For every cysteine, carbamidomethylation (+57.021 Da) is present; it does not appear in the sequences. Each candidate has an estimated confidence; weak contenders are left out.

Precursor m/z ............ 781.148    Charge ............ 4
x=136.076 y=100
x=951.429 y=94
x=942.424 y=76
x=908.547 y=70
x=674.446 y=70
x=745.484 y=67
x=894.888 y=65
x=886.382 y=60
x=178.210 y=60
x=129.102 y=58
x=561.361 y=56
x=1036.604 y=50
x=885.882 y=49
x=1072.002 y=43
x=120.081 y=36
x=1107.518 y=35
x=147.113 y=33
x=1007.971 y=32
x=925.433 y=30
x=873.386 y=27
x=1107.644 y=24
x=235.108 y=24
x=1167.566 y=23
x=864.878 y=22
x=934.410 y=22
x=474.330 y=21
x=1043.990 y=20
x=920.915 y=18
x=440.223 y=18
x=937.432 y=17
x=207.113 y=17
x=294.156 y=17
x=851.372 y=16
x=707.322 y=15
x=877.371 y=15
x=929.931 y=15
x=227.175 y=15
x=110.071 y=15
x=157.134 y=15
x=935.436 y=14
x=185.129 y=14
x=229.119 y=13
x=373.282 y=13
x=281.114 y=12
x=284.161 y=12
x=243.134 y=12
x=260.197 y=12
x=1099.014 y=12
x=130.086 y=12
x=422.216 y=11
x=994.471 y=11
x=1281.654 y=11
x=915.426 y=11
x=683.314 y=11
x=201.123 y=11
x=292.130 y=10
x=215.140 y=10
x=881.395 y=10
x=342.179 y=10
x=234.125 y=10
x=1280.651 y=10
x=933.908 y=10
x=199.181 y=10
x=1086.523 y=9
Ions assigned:
136.076 → immonium Y
951.429 → b17++
942.424 → b17-H2O++
908.547 → y8+
674.446 → y6+
745.484 → y7+
894.888 → b16++
886.382 → b16-NH3++
129.102 → y1-H2O+
561.361 → y5+
1036.604 → y10+
885.882 → b16-H2O++
1072.002 → b20++
1107.518 → b21++
147.113 → y1+
1007.971 → b18++
1107.644 → y11+
235.108 → int AY
474.330 → y4+
207.113 → int AY-CO
851.372 → b15++
707.322 → b6+
227.175 → int LL
110.071 → immonium H
157.134 → int LA-CO
935.436 → b8+
185.129 → int LA
229.119 → int LD
373.282 → y3+
260.197 → y2+
1099.014 → b21-NH3++
130.086 → y1-NH3+
201.123 → int SL
292.130 → int GAY
215.140 → int TL
199.181 → int LL-CO
Best match: (ac)-IHQNN(deam)GLDTENNHNGSLLAGAYAISTLIK (moderate, 65%); (ac)-IHQN(deam)NGLDTENNHNGSLLAGAYAISTLIK (very low, 15%); (ac)-IHQ(deam)NNGLDTENNHNGSLLAGAYAISTLIK (very low, 10%)
Neutral mass: 3120.563 Da

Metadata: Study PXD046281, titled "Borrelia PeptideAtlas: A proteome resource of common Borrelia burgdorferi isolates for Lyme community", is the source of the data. The sample was obtained from Borreliella burgdorferi.